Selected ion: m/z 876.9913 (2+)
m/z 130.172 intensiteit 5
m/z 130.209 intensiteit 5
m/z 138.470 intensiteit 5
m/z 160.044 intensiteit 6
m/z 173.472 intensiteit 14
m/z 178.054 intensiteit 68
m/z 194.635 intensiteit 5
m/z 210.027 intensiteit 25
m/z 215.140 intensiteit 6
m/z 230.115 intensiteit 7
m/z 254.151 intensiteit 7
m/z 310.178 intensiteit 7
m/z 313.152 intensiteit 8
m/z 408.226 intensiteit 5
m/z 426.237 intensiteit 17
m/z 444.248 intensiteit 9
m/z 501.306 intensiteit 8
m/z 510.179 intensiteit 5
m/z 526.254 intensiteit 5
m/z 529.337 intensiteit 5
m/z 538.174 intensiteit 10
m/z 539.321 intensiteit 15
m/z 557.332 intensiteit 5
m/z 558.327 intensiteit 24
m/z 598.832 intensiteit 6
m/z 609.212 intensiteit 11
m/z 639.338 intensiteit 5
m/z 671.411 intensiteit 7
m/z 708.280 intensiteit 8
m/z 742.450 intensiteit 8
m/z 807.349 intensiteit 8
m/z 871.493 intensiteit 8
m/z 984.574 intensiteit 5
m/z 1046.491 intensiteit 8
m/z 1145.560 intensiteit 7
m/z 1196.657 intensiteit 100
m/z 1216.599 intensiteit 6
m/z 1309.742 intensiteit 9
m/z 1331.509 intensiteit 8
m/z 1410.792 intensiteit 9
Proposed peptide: LTGATLPDIEAIGPASVK [0.99]
Modified residues: none | Molecular formula: C78H133N19O26 | Calculated monoisotopic mass: 1751.9669 Da | Precursor error: +0.6 ppm | Share of listed intensity explained: 56% | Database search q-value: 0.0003 | Specificity: one end was not made by the enzyme
Fragment matches: b2 at 215.140, int TGA at 230.115, b3-H2O at 254.151, int GPAS at 313.152, b5-H2O at 426.237, b5 at 444.248, y5 at 501.306, int PDIEA at 526.254, a6 at 529.337, b6-H2O at 539.321, b6 at 557.332, y6 at 558.327, y12++ at 598.832, int PDIEAI at 639.338, y7 at 671.411, y8 at 742.450, y9 at 871.493, y10 at 984.574, y12 at 1196.657, y13 at 1309.742, y14 at 1410.792

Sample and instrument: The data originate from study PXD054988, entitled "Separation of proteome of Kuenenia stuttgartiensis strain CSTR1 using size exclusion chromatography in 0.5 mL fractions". In terms of species, the sample is from Candidatus Kuenenia stuttgartensis. Experimental condition: run type: fraction series; strain: CSTR1; material: cell extract; extract: size exclusion fraction F4 (0.5 mL); fraction: F4. Digestion was done with trypsin. Note that the data were acquired on Orbitrap Fusion with HCD fragmentation.